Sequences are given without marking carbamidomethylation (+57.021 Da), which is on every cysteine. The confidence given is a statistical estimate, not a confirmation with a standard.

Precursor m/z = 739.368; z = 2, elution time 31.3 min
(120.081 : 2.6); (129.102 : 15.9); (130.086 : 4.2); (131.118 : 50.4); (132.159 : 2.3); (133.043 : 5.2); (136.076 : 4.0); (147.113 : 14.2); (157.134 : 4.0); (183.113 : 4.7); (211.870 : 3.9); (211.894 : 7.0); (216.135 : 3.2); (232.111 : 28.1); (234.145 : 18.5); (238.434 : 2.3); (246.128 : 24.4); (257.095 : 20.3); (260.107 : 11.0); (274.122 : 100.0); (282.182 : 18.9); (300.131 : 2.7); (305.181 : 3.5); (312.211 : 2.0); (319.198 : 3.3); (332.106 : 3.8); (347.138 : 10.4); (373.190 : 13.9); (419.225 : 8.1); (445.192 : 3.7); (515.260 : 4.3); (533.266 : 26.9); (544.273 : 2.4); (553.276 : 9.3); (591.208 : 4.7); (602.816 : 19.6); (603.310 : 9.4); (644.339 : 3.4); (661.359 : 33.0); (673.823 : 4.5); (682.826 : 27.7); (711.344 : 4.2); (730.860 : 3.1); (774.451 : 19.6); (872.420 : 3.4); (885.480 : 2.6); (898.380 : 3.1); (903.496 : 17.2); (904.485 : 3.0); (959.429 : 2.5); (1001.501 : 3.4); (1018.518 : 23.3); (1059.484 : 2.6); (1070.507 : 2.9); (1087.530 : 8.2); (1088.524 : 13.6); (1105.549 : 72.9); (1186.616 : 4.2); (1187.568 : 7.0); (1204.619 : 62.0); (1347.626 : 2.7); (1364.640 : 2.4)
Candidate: ICVSDEIKNNASK
Posterior probability: 0.99
Mods: only the fixed ones | Share of listed intensity explained: 79% | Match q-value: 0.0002
Peak annotations: 129.102 is y1-H2O, 130.086 is y1-NH3, 133.043 is Imm-C(cam), 147.113 is y1, 216.135 is y2-H2O, 232.111 is int. CV-CO, 234.145 is y2, 246.128 is a2, 260.107 is int. CV, 274.122 is b2, 300.131 is int. NNA, 305.181 is y3, 332.106 is int. SDE, 347.138 is int. CVS, 373.190 is b3, 419.225 is y4, 445.192 is int. SDEI, 515.260 is y5-H2O, 533.266 is y5, 544.273 is y10-H2O^2, 553.276 is y10^2, 602.816 is y11^2, 644.339 is y6-NH3, 661.359 is y6, 673.823 is y12-H2O^2, 682.826 is y12^2, 730.860 is precursor-NH3^2, 774.451 is y7, 885.480 is y8-H2O, 903.496 is y8, 1001.501 is y9-NH3, 1018.518 is y9, 1087.530 is y10-H2O, 1088.524 is y10-NH3, 1105.549 is y10, 1186.616 is y11-H2O, 1204.619 is y11, 1347.626 is y12-NH3, 1364.640 is y12

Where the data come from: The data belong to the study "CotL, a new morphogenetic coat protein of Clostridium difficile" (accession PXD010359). Biological source: Clostridioides difficile 630. Sample conditions: strain: 630; material: spores; extract: total spore proteins, urea 8 M. Digestion: trypsin. Precursors were fragmented using HCD; instrument: Q Exactive HF.